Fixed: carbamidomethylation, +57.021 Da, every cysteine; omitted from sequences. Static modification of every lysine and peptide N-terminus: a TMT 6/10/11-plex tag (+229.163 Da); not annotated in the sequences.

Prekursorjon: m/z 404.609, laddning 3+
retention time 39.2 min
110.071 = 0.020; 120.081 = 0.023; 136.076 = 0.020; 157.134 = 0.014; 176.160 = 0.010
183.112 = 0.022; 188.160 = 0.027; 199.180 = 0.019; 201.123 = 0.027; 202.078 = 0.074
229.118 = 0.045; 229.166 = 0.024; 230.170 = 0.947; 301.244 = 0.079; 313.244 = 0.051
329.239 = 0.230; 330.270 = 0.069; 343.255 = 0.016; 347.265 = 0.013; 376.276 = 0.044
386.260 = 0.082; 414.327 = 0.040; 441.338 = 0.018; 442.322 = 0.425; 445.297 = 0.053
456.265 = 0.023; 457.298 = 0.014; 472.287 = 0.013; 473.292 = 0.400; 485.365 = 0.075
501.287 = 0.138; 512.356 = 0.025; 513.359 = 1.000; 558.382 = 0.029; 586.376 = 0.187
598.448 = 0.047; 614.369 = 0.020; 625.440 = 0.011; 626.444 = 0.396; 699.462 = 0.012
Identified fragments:
- 376.28: y1+ +K
- 473.29: y2+ +D[-18.0106]
- 586.38: y3+ +L
- 699.46: y4+ +L
- 329.24: b1+ +V
- 442.32: b2+ +I
- 513.36: b3+ +A
- 626.44: b4+ +L
- 456.27: y2-NH3+
- 301.24: a1+
- 414.33: a2+
- 485.37: a3+
- 598.45: a4+
- 230.17: cleaved tag
Peptide call: VIALLD[-18.0106]K
Match confidence: 90%
Molecular formula: C52[13C]8H104N10[15N]2O13; Calculated mass: 1210.8055 Da; Matched intensity: 82%; Neutral mass: 1210.805 Da; Order taken from the database: none

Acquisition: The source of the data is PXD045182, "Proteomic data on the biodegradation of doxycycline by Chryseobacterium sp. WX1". Organism of origin: Chryseobacterium sp. P567. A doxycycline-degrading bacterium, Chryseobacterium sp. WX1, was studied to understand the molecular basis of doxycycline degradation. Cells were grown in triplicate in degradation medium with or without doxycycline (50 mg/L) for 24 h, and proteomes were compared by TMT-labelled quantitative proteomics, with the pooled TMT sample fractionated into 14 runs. Sample details: strain: WX1; material: cells; time: 24 h; medium: doxycycline degradation medium. Proteins were proteolysed with trypsin. Spectra were acquired by HCD fragmentation; the instrument was Orbitrap Exploris 480.